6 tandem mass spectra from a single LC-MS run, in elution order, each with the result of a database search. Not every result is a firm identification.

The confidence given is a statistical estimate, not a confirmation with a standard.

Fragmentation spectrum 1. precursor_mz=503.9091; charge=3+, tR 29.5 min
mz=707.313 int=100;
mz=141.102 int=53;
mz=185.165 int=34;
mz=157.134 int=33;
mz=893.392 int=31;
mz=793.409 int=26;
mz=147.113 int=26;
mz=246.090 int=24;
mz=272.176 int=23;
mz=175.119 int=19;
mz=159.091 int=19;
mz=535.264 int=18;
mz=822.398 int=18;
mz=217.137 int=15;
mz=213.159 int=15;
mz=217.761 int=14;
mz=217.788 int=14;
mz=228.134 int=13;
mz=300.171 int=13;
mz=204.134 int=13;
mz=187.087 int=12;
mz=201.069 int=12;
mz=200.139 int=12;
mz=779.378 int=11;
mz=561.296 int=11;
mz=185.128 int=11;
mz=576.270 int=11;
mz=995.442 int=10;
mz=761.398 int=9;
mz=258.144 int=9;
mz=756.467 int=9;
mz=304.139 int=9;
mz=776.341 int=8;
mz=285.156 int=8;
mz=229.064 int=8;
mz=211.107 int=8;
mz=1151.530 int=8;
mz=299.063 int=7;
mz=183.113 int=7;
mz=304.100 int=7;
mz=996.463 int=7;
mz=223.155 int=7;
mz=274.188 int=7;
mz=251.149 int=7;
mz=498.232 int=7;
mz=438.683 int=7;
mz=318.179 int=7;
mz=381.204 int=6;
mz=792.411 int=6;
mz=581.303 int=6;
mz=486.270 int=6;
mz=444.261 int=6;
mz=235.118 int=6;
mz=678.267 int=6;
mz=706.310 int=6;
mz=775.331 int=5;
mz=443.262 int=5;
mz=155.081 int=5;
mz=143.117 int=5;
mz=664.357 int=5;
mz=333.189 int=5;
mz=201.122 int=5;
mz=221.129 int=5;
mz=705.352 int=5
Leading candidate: MNLGVGAYRDDNGK - 80% / none of these - 20%
Ions assigned:
mz=707.313 int=100 = unknown;
mz=141.102 int=53 = unknown;
mz=185.165 int=34 = unknown;
mz=157.134 int=33 = unknown;
mz=893.392 int=31 = unknown;
mz=793.409 int=26 = unknown;
mz=147.113 int=26 = y1;
mz=246.090 int=24 = b2;
mz=272.176 int=23 = unknown;
mz=175.119 int=19 = unknown;
mz=159.091 int=19 = unknown;
mz=535.264 int=18 = unknown;
mz=822.398 int=18 = unknown;
mz=217.137 int=15 = unknown;
mz=213.159 int=15 = unknown;
mz=217.761 int=14 = unknown;
mz=217.788 int=14 = unknown;
mz=228.134 int=13 = unknown;
mz=300.171 int=13 = unknown;
mz=204.134 int=13 = y2;
mz=187.087 int=12 = unknown;
mz=201.069 int=12 = unknown;
mz=200.139 int=12 = unknown;
mz=779.378 int=11 = unknown;
mz=561.296 int=11 = unknown;
mz=185.128 int=11 = unknown;
mz=576.270 int=11 = y11^2+;
mz=995.442 int=10 = y9;
mz=761.398 int=9 = unknown;
mz=258.144 int=9 = unknown;
mz=756.467 int=9 = unknown;
mz=304.139 int=9 = unknown;
mz=776.341 int=8 = unknown;
mz=285.156 int=8 = unknown;
mz=229.064 int=8 = b2-NH3;
mz=211.107 int=8 = unknown;
mz=1151.530 int=8 = y11;
mz=299.063 int=7 = unknown;
mz=183.113 int=7 = unknown;
mz=304.100 int=7 = unknown;
mz=996.463 int=7 = unknown;
mz=223.155 int=7 = unknown;
mz=274.188 int=7 = unknown;
mz=251.149 int=7 = unknown;
mz=498.232 int=7 = y9^2+;
mz=438.683 int=7 = unknown;
mz=318.179 int=7 = y3;
mz=381.204 int=6 = unknown;
mz=792.411 int=6 = unknown;
mz=581.303 int=6 = unknown;
mz=486.270 int=6 = unknown;
mz=444.261 int=6 = unknown;
mz=235.118 int=6 = unknown;
mz=678.267 int=6 = unknown;
mz=706.310 int=6 = unknown;
mz=775.331 int=5 = unknown;
mz=443.262 int=5 = unknown;
mz=155.081 int=5 = unknown;
mz=143.117 int=5 = unknown;
mz=664.357 int=5 = unknown;
mz=333.189 int=5 = unknown;
mz=201.122 int=5 = unknown;
mz=221.129 int=5 = unknown;
mz=705.352 int=5 = unknown

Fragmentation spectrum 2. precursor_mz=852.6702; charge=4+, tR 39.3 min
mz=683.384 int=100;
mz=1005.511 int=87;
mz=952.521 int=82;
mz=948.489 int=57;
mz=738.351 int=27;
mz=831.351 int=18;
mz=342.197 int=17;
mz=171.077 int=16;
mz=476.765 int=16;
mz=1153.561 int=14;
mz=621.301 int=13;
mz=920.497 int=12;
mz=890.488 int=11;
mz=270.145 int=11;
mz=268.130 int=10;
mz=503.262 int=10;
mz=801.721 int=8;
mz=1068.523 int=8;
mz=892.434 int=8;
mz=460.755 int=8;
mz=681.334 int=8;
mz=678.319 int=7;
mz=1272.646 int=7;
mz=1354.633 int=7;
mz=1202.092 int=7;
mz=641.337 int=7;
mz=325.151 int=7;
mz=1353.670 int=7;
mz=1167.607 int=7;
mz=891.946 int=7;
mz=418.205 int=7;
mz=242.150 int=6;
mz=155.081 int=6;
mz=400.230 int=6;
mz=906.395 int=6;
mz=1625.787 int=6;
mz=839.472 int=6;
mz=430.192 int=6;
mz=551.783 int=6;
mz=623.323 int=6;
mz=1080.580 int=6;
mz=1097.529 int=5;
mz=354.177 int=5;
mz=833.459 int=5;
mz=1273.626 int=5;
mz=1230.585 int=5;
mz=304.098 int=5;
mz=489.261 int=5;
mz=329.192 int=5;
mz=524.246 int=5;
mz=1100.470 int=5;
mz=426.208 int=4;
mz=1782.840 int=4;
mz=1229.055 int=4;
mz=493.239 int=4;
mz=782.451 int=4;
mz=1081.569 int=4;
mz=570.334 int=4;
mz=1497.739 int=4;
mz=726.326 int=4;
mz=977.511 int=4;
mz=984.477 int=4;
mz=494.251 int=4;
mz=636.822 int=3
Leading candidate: DGPRGPTGPIGPP[+15.9949]GP[+15.9949]AGQP[+15.9949]GDKGESGAP[+15.9949]GVP[+15.9949]GIAGPR - 55% / none of these - 45%
Ions assigned:
mz=683.384 int=100 = y7;
mz=1005.511 int=87 = b11;
mz=952.521 int=82 = y10;
mz=948.489 int=57 = b10;
mz=738.351 int=27 = b8;
mz=831.351 int=18 = unknown;
mz=342.197 int=17 = y7^2+;
mz=171.077 int=16 = internal P[+15.9949]G;
mz=476.765 int=16 = y10^2+;
mz=1153.561 int=14 = y25^2+;
mz=621.301 int=13 = unknown;
mz=920.497 int=12 = a10;
mz=890.488 int=11 = unknown;
mz=270.145 int=11 = internal P[+15.9949]GV;
mz=268.130 int=10 = internal GPP[+15.9949];
mz=503.262 int=10 = b11^2+;
mz=801.721 int=8 = y26^3+;
mz=1068.523 int=8 = y23^2+;
mz=892.434 int=8 = unknown;
mz=460.755 int=8 = unknown;
mz=681.334 int=8 = b7;
mz=678.319 int=7 = unknown;
mz=1272.646 int=7 = b14;
mz=1354.633 int=7 = b30-NH3^2+;
mz=1202.092 int=7 = y26^2+;
mz=641.337 int=7 = unknown;
mz=325.151 int=7 = internal GPP[+15.9949]G;
mz=1353.670 int=7 = y15;
mz=1167.607 int=7 = y13;
mz=891.946 int=7 = unknown;
mz=418.205 int=7 = b9^2+;
mz=242.150 int=6 = internal GIA;
mz=155.081 int=6 = internal GP;
mz=400.230 int=6 = y4;
mz=906.395 int=6 = unknown;
mz=1625.787 int=6 = unknown;
mz=839.472 int=6 = y9;
mz=430.192 int=6 = internal DKGE;
mz=551.783 int=6 = b12^2+;
mz=623.323 int=6 = unknown;
mz=1080.580 int=6 = y12;
mz=1097.529 int=5 = unknown;
mz=354.177 int=5 = unknown;
mz=833.459 int=5 = unknown;
mz=1273.626 int=5 = unknown;
mz=1230.585 int=5 = y27^2+;
mz=304.098 int=5 = unknown;
mz=489.261 int=5 = unknown;
mz=329.192 int=5 = y3;
mz=524.246 int=5 = unknown;
mz=1100.470 int=5 = unknown;
mz=426.208 int=4 = b4;
mz=1782.840 int=4 = unknown;
mz=1229.055 int=4 = unknown;
mz=493.239 int=4 = unknown;
mz=782.451 int=4 = y8;
mz=1081.569 int=4 = unknown;
mz=570.334 int=4 = y6;
mz=1497.739 int=4 = unknown;
mz=726.326 int=4 = unknown;
mz=977.511 int=4 = a11;
mz=984.477 int=4 = unknown;
mz=494.251 int=4 = b11-H2O^2+;
mz=636.822 int=3 = b14^2+

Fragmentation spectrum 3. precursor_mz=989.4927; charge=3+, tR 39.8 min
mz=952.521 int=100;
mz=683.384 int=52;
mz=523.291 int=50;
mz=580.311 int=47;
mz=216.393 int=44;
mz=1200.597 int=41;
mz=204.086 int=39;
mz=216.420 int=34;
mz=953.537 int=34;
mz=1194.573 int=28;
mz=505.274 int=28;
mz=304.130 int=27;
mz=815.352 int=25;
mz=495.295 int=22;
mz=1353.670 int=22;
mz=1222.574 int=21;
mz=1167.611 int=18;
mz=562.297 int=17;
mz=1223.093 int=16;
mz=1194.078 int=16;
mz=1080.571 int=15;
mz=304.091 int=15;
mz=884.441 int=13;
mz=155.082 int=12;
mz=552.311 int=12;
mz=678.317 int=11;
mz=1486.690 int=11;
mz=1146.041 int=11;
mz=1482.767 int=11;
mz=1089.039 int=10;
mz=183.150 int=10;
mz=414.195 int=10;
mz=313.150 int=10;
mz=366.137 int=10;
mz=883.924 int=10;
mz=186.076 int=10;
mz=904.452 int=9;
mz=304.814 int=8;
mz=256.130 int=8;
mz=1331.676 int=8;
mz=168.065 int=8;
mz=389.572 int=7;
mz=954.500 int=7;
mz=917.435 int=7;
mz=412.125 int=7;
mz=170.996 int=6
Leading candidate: GPTGPIGPP[+15.9949]GPAGQP[+15.9949]GDKGESGAP[+15.9949]GVP[+15.9949]GIAGPR - 35% / none of these - 65%
Ions assigned:
mz=952.521 int=100 = y10;
mz=683.384 int=52 = y7;
mz=523.291 int=50 = b6;
mz=580.311 int=47 = b7;
mz=216.393 int=44 = unknown;
mz=1200.597 int=41 = b14;
mz=204.086 int=39 = unknown;
mz=216.420 int=34 = unknown;
mz=953.537 int=34 = unknown;
mz=1194.573 int=28 = y26^2+ M+1;
mz=505.274 int=28 = b6-H2O;
mz=304.130 int=27 = unknown;
mz=815.352 int=25 = unknown;
mz=495.295 int=22 = a6;
mz=1353.670 int=22 = y15;
mz=1222.574 int=21 = y27^2+;
mz=1167.611 int=18 = y13;
mz=562.297 int=17 = b7-H2O;
mz=1223.093 int=16 = unknown;
mz=1194.078 int=16 = y26^2+;
mz=1080.571 int=15 = y12;
mz=304.091 int=15 = unknown;
mz=884.441 int=13 = unknown;
mz=155.082 int=12 = b2;
mz=552.311 int=12 = a7;
mz=678.317 int=11 = unknown;
mz=1486.690 int=11 = unknown;
mz=1146.041 int=11 = unknown;
mz=1482.767 int=11 = unknown;
mz=1089.039 int=10 = y24^2+;
mz=183.150 int=10 = unknown;
mz=414.195 int=10 = internal P[+15.9949]GDK;
mz=313.150 int=10 = b4;
mz=366.137 int=10 = unknown;
mz=883.924 int=10 = y19^2+;
mz=186.076 int=10 = unknown;
mz=904.452 int=9 = y30^3+;
mz=304.814 int=8 = unknown;
mz=256.130 int=8 = b3;
mz=1331.676 int=8 = unknown;
mz=168.065 int=8 = unknown;
mz=389.572 int=7 = unknown;
mz=954.500 int=7 = unknown;
mz=917.435 int=7 = unknown;
mz=412.125 int=7 = unknown;
mz=170.996 int=6 = unknown

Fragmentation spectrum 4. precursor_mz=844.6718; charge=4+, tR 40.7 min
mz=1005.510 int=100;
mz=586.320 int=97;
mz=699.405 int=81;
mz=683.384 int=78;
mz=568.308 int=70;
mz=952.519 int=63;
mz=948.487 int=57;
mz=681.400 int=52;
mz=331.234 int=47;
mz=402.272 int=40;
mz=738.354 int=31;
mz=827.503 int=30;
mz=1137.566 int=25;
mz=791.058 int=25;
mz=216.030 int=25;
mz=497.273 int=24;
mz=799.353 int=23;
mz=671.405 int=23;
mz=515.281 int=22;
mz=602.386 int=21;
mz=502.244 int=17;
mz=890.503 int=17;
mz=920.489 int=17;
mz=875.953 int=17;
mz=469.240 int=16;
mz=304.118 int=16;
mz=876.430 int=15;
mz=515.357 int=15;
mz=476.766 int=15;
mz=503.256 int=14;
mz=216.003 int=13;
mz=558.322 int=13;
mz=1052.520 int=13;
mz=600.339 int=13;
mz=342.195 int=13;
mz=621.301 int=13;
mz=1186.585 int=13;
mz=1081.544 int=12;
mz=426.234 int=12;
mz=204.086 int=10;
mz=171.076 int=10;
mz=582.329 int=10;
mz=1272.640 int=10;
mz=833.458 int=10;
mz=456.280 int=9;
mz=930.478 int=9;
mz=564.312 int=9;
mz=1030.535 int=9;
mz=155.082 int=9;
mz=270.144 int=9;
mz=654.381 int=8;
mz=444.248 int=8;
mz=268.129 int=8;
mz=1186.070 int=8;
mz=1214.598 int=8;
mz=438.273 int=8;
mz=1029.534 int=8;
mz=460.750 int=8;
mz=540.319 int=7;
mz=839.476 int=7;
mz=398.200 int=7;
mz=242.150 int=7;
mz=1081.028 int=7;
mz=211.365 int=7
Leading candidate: DGPRGPTGPIGPP[+15.9949]GPAGQPGDKGESGAP[+15.9949]GVP[+15.9949]GIAGPR - 30% / DGPRGPTGPIGPP[+15.9949]GPAGQPGDKGESGAP[+15.9949]GVPGIAGP[+15.9949]R - 5% / none of these - 65%
Ions assigned for the leading candidate:
mz=1005.510 int=100 = b11;
mz=586.320 int=97 = unknown;
mz=699.405 int=81 = unknown;
mz=683.384 int=78 = y7;
mz=568.308 int=70 = unknown;
mz=952.519 int=63 = y10;
mz=948.487 int=57 = b10;
mz=681.400 int=52 = unknown;
mz=331.234 int=47 = unknown;
mz=402.272 int=40 = unknown;
mz=738.354 int=31 = b8;
mz=827.503 int=30 = unknown;
mz=1137.566 int=25 = y25^2+;
mz=791.058 int=25 = y26^3+;
mz=216.030 int=25 = unknown;
mz=497.273 int=24 = unknown;
mz=799.353 int=23 = unknown;
mz=671.405 int=23 = unknown;
mz=515.281 int=22 = unknown;
mz=602.386 int=21 = unknown;
mz=502.244 int=17 = unknown;
mz=890.503 int=17 = unknown;
mz=920.489 int=17 = a10;
mz=875.953 int=17 = y19^2+;
mz=469.240 int=16 = unknown;
mz=304.118 int=16 = unknown;
mz=876.430 int=15 = unknown;
mz=515.357 int=15 = unknown;
mz=476.766 int=15 = y10^2+;
mz=503.256 int=14 = b11^2+;
mz=216.003 int=13 = unknown;
mz=558.322 int=13 = unknown;
mz=1052.520 int=13 = y23^2+;
mz=600.339 int=13 = unknown;
mz=342.195 int=13 = y7^2+;
mz=621.301 int=13 = unknown;
mz=1186.585 int=13 = unknown;
mz=1081.544 int=12 = unknown;
mz=426.234 int=12 = unknown;
mz=204.086 int=10 = unknown;
mz=171.076 int=10 = unknown;
mz=582.329 int=10 = unknown;
mz=1272.640 int=10 = b14;
mz=833.458 int=10 = unknown;
mz=456.280 int=9 = unknown;
mz=930.478 int=9 = b10-H2O;
mz=564.312 int=9 = unknown;
mz=1030.535 int=9 = unknown;
mz=155.082 int=9 = unknown;
mz=270.144 int=9 = internal P[+15.9949]GV;
mz=654.381 int=8 = unknown;
mz=444.248 int=8 = unknown;
mz=268.129 int=8 = internal GPP[+15.9949];
mz=1186.070 int=8 = y26^2+;
mz=1214.598 int=8 = y27^2+;
mz=438.273 int=8 = unknown;
mz=1029.534 int=8 = unknown;
mz=460.750 int=8 = unknown;
mz=540.319 int=7 = unknown;
mz=839.476 int=7 = y9;
mz=398.200 int=7 = internal PGDK;
mz=242.150 int=7 = internal GIA;
mz=1081.028 int=7 = y24^2+;
mz=211.365 int=7 = unknown

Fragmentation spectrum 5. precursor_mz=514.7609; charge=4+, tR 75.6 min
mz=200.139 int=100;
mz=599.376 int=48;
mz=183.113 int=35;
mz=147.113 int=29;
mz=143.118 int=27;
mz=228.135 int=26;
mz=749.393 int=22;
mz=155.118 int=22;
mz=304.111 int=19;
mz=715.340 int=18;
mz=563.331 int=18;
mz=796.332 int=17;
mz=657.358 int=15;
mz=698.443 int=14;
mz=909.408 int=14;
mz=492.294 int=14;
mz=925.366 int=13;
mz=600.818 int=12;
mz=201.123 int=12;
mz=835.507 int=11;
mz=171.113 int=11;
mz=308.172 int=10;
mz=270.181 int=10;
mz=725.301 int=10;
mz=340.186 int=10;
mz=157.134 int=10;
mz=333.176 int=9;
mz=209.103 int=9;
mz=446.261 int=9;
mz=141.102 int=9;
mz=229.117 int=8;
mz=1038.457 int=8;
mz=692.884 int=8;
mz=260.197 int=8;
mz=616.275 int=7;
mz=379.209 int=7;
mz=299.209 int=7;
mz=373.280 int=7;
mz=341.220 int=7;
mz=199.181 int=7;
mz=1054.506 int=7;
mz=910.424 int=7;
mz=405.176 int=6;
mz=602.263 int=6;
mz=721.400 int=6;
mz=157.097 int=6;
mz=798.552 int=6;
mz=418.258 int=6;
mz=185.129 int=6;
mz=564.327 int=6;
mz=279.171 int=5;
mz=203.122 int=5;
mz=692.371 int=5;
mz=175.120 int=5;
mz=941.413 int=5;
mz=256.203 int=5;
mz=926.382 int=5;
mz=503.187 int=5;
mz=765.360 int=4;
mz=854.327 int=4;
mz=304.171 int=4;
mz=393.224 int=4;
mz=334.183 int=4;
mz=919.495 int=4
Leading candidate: VAHALAEGLGVIAC[+305.0682]IGEK - 90%
Mods: glutathionylation on C14
Theoretical neutral mass: 2055.0129 Da
Mass error: +0.8 ppm
Explained intensity: 31%
Ions assigned:
mz=200.139 int=100 = unknown;
mz=599.376 int=48 = unknown;
mz=183.113 int=35 = unknown;
mz=147.113 int=29 = y1;
mz=143.118 int=27 = a2;
mz=228.135 int=26 = internal GLG;
mz=749.393 int=22 = b8;
mz=155.118 int=22 = unknown;
mz=304.111 int=19 = unknown;
mz=715.340 int=18 = unknown;
mz=563.331 int=18 = b6;
mz=796.332 int=17 = unknown;
mz=657.358 int=15 = unknown;
mz=698.443 int=14 = unknown;
mz=909.408 int=14 = unknown;
mz=492.294 int=14 = b5;
mz=925.366 int=13 = y6;
mz=600.818 int=12 = unknown;
mz=201.123 int=12 = unknown;
mz=835.507 int=11 = unknown;
mz=171.113 int=11 = b2;
mz=308.172 int=10 = b3;
mz=270.181 int=10 = internal LGV;
mz=725.301 int=10 = unknown;
mz=340.186 int=10 = unknown;
mz=157.134 int=10 = unknown;
mz=333.176 int=9 = y3;
mz=209.103 int=9 = unknown;
mz=446.261 int=9 = y4;
mz=141.102 int=9 = unknown;
mz=229.117 int=8 = unknown;
mz=1038.457 int=8 = y7;
mz=692.884 int=8 = unknown;
mz=260.197 int=8 = unknown;
mz=616.275 int=7 = unknown;
mz=379.209 int=7 = b4;
mz=299.209 int=7 = unknown;
mz=373.280 int=7 = unknown;
mz=341.220 int=7 = internal GVIA;
mz=199.181 int=7 = unknown;
mz=1054.506 int=7 = unknown;
mz=910.424 int=7 = unknown;
mz=405.176 int=6 = unknown;
mz=602.263 int=6 = unknown;
mz=721.400 int=6 = a8;
mz=157.097 int=6 = unknown;
mz=798.552 int=6 = unknown;
mz=418.258 int=6 = unknown;
mz=185.129 int=6 = unknown;
mz=564.327 int=6 = unknown;
mz=279.171 int=5 = unknown;
mz=203.122 int=5 = unknown;
mz=692.371 int=5 = b7;
mz=175.120 int=5 = unknown;
mz=941.413 int=5 = unknown;
mz=256.203 int=5 = unknown;
mz=926.382 int=5 = unknown;
mz=503.187 int=5 = unknown;
mz=765.360 int=4 = unknown;
mz=854.327 int=4 = unknown;
mz=304.171 int=4 = unknown;
mz=393.224 int=4 = internal AHAL;
mz=334.183 int=4 = unknown;
mz=919.495 int=4 = b10

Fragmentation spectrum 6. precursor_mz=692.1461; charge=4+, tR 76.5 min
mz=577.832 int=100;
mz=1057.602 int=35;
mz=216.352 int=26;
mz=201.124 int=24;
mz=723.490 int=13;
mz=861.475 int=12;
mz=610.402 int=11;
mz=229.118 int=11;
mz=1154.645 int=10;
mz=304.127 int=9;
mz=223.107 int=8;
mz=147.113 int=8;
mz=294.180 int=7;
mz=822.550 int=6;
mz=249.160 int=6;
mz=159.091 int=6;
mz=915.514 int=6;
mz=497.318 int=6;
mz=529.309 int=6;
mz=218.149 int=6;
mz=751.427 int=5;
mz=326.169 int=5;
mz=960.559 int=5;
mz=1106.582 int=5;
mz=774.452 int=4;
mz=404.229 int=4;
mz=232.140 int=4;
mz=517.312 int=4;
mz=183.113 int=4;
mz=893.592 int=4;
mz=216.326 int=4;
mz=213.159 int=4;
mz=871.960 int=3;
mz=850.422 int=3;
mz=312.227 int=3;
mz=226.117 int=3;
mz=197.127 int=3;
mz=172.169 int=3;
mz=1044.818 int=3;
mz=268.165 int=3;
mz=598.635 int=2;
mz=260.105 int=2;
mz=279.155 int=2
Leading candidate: RLNIIIVAEGAIDTQNKPITSEQIK at M+1 - 90%
Mods: none
Theoretical neutral mass: 2763.5494 Da
Explained intensity: 19%
Ions assigned:
mz=577.832 int=100 = unknown;
mz=1057.602 int=35 = unknown;
mz=216.352 int=26 = unknown;
mz=201.124 int=24 = unknown;
mz=723.490 int=13 = b6;
mz=861.475 int=12 = b16^2+;
mz=610.402 int=11 = b5;
mz=229.118 int=11 = unknown;
mz=1154.645 int=10 = unknown;
mz=304.127 int=9 = unknown;
mz=223.107 int=8 = unknown;
mz=147.113 int=8 = y1;
mz=294.180 int=7 = unknown;
mz=822.550 int=6 = b7;
mz=249.160 int=6 = b4^2+;
mz=159.091 int=6 = unknown;
mz=915.514 int=6 = y8;
mz=497.318 int=6 = b4;
mz=529.309 int=6 = unknown;
mz=218.149 int=6 = unknown;
mz=751.427 int=5 = unknown;
mz=326.169 int=5 = unknown;
mz=960.559 int=5 = unknown;
mz=1106.582 int=5 = unknown;
mz=774.452 int=4 = unknown;
mz=404.229 int=4 = unknown;
mz=232.140 int=4 = unknown;
mz=517.312 int=4 = unknown;
mz=183.113 int=4 = unknown;
mz=893.592 int=4 = b8;
mz=216.326 int=4 = unknown;
mz=213.159 int=4 = unknown;
mz=871.960 int=3 = y16^2+;
mz=850.422 int=3 = unknown;
mz=312.227 int=3 = unknown;
mz=226.117 int=3 = unknown;
mz=197.127 int=3 = unknown;
mz=172.169 int=3 = unknown;
mz=1044.818 int=3 = unknown;
mz=268.165 int=3 = unknown;
mz=598.635 int=2 = unknown;
mz=260.105 int=2 = unknown;
mz=279.155 int=2 = unknown

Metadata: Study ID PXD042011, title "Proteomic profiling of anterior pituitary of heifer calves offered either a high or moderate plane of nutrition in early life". The sample was taken from Bos taurus. Sample conditions: material: anterior pituitary; time: 21 weeks of age. Digested with trypsin. The instrument was Q Exactive HF, and the fragmentation method was HCD.